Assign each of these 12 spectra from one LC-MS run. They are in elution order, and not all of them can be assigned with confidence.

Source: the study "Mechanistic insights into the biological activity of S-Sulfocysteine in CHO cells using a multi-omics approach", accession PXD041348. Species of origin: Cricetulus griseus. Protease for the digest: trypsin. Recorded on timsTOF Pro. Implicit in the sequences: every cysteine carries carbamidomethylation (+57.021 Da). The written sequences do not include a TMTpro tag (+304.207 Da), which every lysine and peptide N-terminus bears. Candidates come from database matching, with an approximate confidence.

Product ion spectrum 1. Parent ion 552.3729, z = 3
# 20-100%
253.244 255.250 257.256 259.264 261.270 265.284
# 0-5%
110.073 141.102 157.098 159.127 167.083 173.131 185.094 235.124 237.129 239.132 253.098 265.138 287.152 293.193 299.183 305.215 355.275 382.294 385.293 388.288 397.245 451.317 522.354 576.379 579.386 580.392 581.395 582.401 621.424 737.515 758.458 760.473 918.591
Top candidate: KPSLVAK (90%)
Precursor error: +0.3 ppm
Bond coverage: 4 of 6
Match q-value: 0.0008
Measured neutral mass: 1654.097 Da
Matched peaks: 918.591 y6 | 522.354 y2 | 305.215 whole tag | 451.317 y1 | 621.424 y3 | 737.515 b1

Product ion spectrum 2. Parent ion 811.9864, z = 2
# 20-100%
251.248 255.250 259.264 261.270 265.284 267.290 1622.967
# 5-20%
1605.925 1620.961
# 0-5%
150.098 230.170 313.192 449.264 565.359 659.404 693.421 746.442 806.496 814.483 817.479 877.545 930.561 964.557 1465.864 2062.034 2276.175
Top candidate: GSPISALQNK (90%)
Precursor error: -4.1 ppm
Bond coverage: 6 of 9
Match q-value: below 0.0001
Organism: Cricetulus griseus
Measured neutral mass: 1621.958 Da
Matched peaks: 1622.967 precursor | 930.561 b7 | 565.359 y2 | 659.404 b4 | 693.421 y3 | 817.479 b6 | 964.557 y6 | 806.496 y4 | 877.545 y5 | 449.264 b2 | 746.442 b5

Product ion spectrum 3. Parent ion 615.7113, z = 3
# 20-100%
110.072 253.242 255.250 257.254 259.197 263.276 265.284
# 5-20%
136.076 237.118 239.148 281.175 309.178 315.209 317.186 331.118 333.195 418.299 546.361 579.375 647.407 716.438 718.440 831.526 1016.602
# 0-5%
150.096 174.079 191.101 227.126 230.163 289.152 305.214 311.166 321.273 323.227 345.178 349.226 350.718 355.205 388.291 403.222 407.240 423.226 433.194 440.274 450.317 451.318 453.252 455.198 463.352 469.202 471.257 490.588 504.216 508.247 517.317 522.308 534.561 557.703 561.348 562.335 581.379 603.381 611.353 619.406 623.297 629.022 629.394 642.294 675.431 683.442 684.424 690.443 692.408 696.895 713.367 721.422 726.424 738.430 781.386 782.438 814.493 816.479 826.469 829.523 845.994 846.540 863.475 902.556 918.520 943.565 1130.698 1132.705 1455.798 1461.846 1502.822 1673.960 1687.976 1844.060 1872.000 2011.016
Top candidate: LQTALANLHQK (90%)
Precursor error: -0.5 ppm
Bond coverage: 10 of 10
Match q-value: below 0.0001
Organism: Cricetulus griseus
Measured neutral mass: 1844.112 Da
Matched peaks: 110.072 immonium H | 718.440 b4 | 579.375 y2 | 418.299 b1 | 716.438 y3 | 647.407 b3 | 546.361 b2 | 831.526 b5 | 1016.602 b7 | 451.318 y1 | 902.556 b6 | 629.394 b3-H2O | 305.214 whole tag | 943.565 y5 | 690.443 a4 | 814.493 b5-NH3 | 619.406 a3 | 829.523 y4

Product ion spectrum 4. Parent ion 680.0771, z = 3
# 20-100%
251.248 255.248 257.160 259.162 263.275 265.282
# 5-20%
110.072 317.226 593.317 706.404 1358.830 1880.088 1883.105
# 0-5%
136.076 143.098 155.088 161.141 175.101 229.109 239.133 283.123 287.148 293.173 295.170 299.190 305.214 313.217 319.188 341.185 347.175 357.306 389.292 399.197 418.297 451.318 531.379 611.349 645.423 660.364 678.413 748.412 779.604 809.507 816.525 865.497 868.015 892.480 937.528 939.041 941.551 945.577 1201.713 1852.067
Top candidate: LINYEMSKK (90%)
Precursor error: -1.0 ppm
Bond coverage: 5 of 8
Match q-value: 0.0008
Measured neutral mass: 2037.209 Da
Matched peaks: 418.297 b1 | 136.076 immonium Y | 451.318 y1 | 645.423 b3 | 531.379 b2 | 305.214 whole tag | 937.528 b5

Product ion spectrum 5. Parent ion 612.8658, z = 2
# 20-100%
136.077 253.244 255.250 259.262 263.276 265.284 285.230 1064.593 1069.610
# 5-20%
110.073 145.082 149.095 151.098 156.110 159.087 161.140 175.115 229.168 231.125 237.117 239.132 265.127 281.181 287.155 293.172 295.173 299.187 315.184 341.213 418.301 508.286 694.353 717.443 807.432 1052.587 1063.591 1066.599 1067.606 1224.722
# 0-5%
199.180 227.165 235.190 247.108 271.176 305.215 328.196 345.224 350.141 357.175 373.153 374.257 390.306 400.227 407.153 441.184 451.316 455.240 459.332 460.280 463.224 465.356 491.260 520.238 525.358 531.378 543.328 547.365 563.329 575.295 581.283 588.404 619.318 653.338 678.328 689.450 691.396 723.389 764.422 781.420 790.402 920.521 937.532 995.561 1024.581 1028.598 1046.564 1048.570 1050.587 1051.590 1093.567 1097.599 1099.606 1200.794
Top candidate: LIGEYGLR (90%)
Precursor error: -2.3 ppm
Bond coverage: 6 of 7
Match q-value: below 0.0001
Measured neutral mass: 1223.717 Da
Matched peaks: 136.077 immonium Y | 1224.722 precursor | 717.443 b4 | 508.286 y4 | 807.432 y7 | 418.301 b1 | 694.353 y6 | 588.404 b3 | 491.260 y4-NH3 | 531.378 b2 | 305.215 whole tag | 790.402 y7-NH3 | 328.196 y3-NH3 | 937.532 b6 | 345.224 y3 | 689.450 a4 | 390.306 a1 | 271.176 y2-NH3 | 619.318 y5-H2O

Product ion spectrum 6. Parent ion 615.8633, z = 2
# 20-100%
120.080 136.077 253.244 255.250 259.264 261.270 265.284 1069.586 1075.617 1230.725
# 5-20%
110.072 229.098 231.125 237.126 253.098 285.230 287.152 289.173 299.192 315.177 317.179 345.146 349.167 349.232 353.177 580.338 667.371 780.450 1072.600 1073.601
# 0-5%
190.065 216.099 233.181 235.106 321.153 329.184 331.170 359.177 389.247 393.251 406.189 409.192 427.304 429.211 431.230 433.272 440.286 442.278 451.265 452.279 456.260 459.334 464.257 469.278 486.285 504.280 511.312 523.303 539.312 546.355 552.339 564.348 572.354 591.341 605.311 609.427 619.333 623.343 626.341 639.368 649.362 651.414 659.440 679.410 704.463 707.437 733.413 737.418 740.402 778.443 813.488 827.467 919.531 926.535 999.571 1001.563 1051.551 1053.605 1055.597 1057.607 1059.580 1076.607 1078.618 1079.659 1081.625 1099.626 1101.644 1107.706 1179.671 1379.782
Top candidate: FSQILYR (90%)
Precursor error: +2.2 ppm
Bond coverage: 4 of 6
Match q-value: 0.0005
Measured neutral mass: 1229.712 Da
Matched peaks: 120.080 immonium F | 136.077 immonium Y | 667.371 b3 | 780.450 b4 | 451.265 y3 | 649.362 b3-H2O | 564.348 y4 | 452.279 b1 | 511.312 a2 | 321.153 y2-NH3 | 539.312 b2

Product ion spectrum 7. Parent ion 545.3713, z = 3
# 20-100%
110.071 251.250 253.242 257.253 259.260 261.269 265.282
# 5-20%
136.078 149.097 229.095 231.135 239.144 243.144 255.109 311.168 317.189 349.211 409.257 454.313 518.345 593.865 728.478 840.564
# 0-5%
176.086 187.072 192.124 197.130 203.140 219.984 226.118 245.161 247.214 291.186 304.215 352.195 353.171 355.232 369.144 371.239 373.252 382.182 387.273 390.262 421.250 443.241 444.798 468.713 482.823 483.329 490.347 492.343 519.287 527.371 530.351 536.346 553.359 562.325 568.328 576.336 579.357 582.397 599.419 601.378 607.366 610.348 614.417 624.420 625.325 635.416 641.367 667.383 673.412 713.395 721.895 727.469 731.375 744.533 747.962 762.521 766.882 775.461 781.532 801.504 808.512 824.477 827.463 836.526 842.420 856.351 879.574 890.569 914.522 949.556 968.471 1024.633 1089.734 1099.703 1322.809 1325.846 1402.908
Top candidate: GKLQLVVLR (90%)
Precursor error: +1.3 ppm
Bond coverage: 4 of 8
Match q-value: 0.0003
Measured neutral mass: 1633.092 Da
Matched peaks: 518.345 b4 2+ | 454.313 b3 2+ | 840.564 y7 | 624.420 b6 2+ | 387.273 y3 | 727.469 y6 | 599.419 y5 | 582.397 y5-NH3

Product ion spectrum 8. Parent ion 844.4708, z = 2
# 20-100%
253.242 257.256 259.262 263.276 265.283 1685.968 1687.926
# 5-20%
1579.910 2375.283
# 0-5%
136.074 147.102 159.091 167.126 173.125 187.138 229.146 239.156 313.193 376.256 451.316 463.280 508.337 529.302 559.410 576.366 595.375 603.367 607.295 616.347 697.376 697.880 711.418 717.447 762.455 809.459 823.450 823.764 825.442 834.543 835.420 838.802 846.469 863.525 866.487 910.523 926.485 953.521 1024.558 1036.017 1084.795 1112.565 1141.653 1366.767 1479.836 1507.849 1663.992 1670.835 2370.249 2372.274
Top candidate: ASLWTNMEK (90%)
Precursor error: +0.6 ppm
Bond coverage: 6 of 8
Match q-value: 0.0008
Measured neutral mass: 1686.927 Da
Matched peaks: 1687.926 precursor | 159.091 immonium W | 576.366 b3 | 451.316 y1 | 825.442 y4 | 376.256 b1 | 463.280 b2 | 1112.565 y6 | 926.485 y5 | 762.455 b4

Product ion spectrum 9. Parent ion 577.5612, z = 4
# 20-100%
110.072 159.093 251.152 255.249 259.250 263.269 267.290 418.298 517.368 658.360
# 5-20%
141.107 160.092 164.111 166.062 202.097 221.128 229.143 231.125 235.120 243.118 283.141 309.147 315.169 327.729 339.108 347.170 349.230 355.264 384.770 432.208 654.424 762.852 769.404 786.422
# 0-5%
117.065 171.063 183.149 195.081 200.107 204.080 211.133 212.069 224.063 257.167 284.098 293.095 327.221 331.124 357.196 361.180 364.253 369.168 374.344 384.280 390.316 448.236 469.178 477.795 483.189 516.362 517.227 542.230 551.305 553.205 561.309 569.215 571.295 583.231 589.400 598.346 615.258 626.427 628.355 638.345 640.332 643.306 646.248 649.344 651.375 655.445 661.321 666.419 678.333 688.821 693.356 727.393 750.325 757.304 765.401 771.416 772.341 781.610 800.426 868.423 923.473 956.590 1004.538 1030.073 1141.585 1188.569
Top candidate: LVHLWNSETHQPLWSR (98%)
Precursor error: -3.8 ppm
Bond coverage: 8 of 15
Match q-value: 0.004
Measured neutral mass: 2306.216 Da
Matched peaks: 110.072 immonium H | 159.093 immonium W | 517.368 b2 | 658.360 y5 | 418.298 b1 | 654.424 b3 | 786.422 y6 | 769.404 y6-NH3 | 331.124 int NSE | 561.309 y4 | 626.427 a3 | 923.473 y7 | 448.236 y3

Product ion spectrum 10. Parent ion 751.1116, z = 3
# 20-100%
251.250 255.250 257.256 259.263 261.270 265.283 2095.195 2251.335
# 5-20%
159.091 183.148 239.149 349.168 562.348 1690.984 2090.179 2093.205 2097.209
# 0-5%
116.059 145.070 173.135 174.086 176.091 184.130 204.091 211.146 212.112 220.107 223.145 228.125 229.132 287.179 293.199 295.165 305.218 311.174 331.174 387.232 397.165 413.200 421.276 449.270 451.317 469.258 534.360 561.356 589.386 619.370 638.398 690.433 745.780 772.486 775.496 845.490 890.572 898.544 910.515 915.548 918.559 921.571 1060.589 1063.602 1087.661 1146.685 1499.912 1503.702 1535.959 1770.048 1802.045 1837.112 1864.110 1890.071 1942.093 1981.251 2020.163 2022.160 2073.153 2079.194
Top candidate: GSIPIFWSQRPNLK (90%)
Precursor error: -0.2 ppm
Bond coverage: 7 of 13
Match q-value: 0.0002
Measured neutral mass: 2250.313 Da
Matched peaks: 159.091 immonium W | 562.348 b3 | 449.270 b2 | 845.490 y11 2+ | 775.496 y4 | 772.486 b5 | 534.360 a3 | 451.317 y1 | 421.276 a2 | 1890.071 y13 | 1146.685 y7

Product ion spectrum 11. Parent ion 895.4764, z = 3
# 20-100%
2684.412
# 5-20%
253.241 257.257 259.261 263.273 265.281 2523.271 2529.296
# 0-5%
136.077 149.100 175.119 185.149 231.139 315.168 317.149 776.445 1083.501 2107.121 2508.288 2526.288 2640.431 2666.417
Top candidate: TGDVVIVLTGWRPGSGYTNTMR (60%)
Measured neutral mass: 2683.407 Da
Matched peaks: 2684.412 precursor | 2107.121 y19 | 175.119 y1 | 136.077 immonium Y | 1083.501 y10 | 776.445 b5

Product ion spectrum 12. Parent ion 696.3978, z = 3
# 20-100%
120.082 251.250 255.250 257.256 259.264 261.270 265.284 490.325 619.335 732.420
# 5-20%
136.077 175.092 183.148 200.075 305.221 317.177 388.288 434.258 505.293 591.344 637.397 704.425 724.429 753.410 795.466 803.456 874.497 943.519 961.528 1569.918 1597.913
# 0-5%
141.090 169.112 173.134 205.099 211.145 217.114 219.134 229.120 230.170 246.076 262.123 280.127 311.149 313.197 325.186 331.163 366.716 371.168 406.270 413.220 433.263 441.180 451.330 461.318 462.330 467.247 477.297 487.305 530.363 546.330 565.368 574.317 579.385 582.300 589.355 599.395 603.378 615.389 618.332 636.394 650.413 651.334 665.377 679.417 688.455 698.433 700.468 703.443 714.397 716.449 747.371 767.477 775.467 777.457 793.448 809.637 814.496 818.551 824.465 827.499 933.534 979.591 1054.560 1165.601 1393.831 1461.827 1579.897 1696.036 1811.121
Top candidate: EANLAASFGKPINF (99%)
Precursor error: +0.4 ppm
Bond coverage: 11 of 13
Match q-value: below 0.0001
Measured neutral mass: 2086.172 Da
Matched peaks: 619.335 b3 | 120.082 immonium F | 732.420 b4 | 803.456 b5 | 1597.913 b10 | 505.293 b2 | 1569.918 a10 | 943.519 b7-H2O | 704.425 a4 | 874.497 b6 | 434.258 b1 | 637.397 int FGK | 724.429 int SFGK | 961.528 b7 | 591.344 a3 | 979.591 y6 | 933.534 a7 | 1579.897 b10-H2O | 714.397 b4-H2O | 325.186 int PIN | 477.297 a2 | 280.127 y2 | 700.468 int GKPI | 775.467 a5 | 1165.601 b9